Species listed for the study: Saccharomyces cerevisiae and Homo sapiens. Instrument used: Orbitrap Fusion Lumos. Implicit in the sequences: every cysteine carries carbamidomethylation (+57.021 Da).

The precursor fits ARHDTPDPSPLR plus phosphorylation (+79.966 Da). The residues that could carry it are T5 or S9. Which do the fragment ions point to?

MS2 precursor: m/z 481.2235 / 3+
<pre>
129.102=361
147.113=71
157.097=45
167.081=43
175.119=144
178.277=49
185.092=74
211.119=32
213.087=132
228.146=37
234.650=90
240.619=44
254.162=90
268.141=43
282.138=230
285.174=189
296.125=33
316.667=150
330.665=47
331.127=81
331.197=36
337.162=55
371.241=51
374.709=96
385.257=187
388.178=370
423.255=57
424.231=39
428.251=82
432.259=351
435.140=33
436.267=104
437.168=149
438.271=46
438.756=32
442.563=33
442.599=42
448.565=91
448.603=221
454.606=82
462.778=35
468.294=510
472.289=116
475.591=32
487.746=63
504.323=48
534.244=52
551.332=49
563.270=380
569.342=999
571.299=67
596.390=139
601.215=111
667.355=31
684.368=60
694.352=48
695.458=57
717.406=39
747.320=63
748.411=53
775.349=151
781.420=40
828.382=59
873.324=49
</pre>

Compatible with y5²⁺ at 285.174, b7²⁺ at 437.168 and y5 at 569.342: T5. Not compatible: S9. ARHDT[Phospho]PDPSPLR, with T5 as the site.

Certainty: 0.99
Peak assignments:
175.119 → y1
385.257 → y3
472.289 → y4
569.342 → y5
285.174 → y5²⁺
684.368 → y6
781.420 → y7
228.146 → b2
240.619 → b4²⁺
331.127 → b5²⁺
873.324 → b7
437.168 → b7²⁺
551.332 → y5-H2O
211.119 → b2-NH3
563.270 → b5-H3PO4
282.138 → b5-H3PO4²⁺
330.665 → b6-H3PO4²⁺
775.349 → b7-H3PO4
388.178 → b7-H3PO4²⁺
448.565 → prec-H3PO4³⁺
157.097 → int PS-CO
167.081 → int PS-H2O
185.092 → int PS
213.087 → int PD